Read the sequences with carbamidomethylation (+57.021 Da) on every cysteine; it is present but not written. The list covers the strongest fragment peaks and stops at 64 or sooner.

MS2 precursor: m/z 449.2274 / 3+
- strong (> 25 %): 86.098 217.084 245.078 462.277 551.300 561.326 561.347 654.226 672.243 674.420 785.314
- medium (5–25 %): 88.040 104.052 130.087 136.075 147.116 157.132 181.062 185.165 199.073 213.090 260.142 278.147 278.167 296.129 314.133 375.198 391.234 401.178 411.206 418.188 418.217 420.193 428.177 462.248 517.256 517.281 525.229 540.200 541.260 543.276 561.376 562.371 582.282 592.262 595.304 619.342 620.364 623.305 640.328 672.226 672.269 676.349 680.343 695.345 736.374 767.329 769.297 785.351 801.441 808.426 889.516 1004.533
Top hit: DEPDTNLVALMK - 99%
Molecular formula: C57H96N14O21S
Calculated mass: 1344.6595 Da
Mass error: +0.6 ppm
Explained intensity: 51%
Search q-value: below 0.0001
Protein: Activator of 90 kDa heat shock protein ATPase homolog 1 (AHSA1, O95433)
Neutral mass: 1344.660 Da
Peak annotations:
86.098 L/I immonium
88.040 a(1)
104.052 M immonium
130.087 y(1)-NH3
217.084 a(2)
245.078 b(2)
260.142 y(2)-H2O
314.133 a(3)
391.234 y(3)
428.177 internal PDTN
462.277 y(4)
540.200 b(5)-H2O
541.260 internal PDTNL
551.300 y(10)++
561.347 y(5)
640.328 internal PDTNLV
654.226 b(6)-H2O
672.243 b(6)
674.420 y(6)
767.329 b(7)-H2O
889.516 y(8)
1004.533 y(9)

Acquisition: Sampled organism(s): Homo sapiens. Sample conditions: material: induced pluripotent stem cells; strain: 32R1-P32. Digestion enzyme: trypsin. Source instrument: TripleTOF 5600.